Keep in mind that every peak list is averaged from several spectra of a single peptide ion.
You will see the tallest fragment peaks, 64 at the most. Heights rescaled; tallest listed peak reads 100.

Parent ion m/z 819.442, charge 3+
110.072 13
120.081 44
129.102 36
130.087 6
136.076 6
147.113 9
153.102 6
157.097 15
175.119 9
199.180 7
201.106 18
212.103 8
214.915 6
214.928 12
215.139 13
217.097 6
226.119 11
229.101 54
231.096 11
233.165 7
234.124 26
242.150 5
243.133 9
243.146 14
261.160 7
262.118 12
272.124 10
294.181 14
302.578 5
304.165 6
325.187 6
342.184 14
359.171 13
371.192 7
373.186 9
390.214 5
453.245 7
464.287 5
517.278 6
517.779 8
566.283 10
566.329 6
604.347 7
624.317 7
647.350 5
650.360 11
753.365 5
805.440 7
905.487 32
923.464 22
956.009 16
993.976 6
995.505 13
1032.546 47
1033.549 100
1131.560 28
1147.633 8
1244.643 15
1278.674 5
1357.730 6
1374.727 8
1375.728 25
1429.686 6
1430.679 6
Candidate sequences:
1. (+43.01)-LFNKTPNIQIIHAGLEC(+57.02)GLFK, probability 90%
2. LFNK(+43.01)TPNIQIIHAGLEC(+57.02)GLFK, probability 5%
The peaks do not settle the modification site.
Modifications: carbamylation on the N-terminus and carbamidomethylation on C17
Explained intensity: 38%
Backbone bonds with an ion: 13 of 20
Organism: Escherichia coli
Annotated peaks (top candidate):
110.072  Imm-H
120.081  Imm-F
129.102  a1
130.087  y1-NH3
147.113  y1
157.097  b1
242.150  internal-AGL
294.181  y2
304.165  b2
325.187  internal-PNI
371.192  internal-AGLE
390.214  a3
453.245  internal-PNIQ
464.287  y4
566.283  y10^2+
566.329  internal-PNIQI
624.317  y5
647.350  b5
753.365  y6
905.487  y16^2+
923.464  y8
956.009  y17^2+
1131.560  y10
1244.643  y11
1357.730  y12

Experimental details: The sample derives from Escherichia coli. Fragmentation method: HCD.